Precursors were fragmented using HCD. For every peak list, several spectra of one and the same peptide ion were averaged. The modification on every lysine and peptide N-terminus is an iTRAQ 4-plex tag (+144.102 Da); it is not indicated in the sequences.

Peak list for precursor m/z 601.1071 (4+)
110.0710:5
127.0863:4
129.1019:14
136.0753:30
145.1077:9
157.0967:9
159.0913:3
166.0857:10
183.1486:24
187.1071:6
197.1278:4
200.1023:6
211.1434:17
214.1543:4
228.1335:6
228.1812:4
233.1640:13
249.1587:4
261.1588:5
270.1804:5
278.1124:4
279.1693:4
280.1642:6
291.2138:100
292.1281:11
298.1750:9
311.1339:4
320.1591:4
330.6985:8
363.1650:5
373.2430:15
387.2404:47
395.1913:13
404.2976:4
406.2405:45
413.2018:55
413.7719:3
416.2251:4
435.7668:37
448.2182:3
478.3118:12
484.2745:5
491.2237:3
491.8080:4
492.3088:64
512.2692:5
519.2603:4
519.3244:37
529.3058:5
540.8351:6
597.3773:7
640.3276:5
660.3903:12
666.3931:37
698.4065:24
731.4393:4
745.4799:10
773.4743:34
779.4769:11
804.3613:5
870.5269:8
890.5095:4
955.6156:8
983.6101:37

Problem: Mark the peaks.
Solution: whole tag at 145.11; LP-CO internal at 183.15; LP internal at 211.14; NL internal at 228.13; IF-CO internal at 233.16; IF internal at 261.16; PLS-H2O internal at 280.16; y1 at 291.21; PLS internal at 298.18; b3++ at 330.70; b4++ at 387.24; y2 at 406.24; PLSD internal at 413.20; b5++ at 435.77; b6++ at 492.31; PLSDV internal at 512.27; y3 at 519.32; b7++ at 540.84; b8++ at 597.38; PLSDVQ internal at 640.33; b3 at 660.39; y4 at 666.39; b10++ at 698.41; a4 at 745.48; b4 at 773.47; y5 at 779.48; b5 at 870.53; y6-NH3 at 890.51; a6 at 955.62; b6 at 983.61

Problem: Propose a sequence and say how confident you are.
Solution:
1. KENLPIPLSDVQIFLDK - high

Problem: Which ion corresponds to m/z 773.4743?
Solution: That's b4 at m/z 773.4743, in other words the first 4 residues (KENL), charge 1+.

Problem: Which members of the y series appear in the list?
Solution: y1, y2, y3, y4 and y5.

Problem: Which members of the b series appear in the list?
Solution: b3, b4, b5, b6, b7, b8 and b10.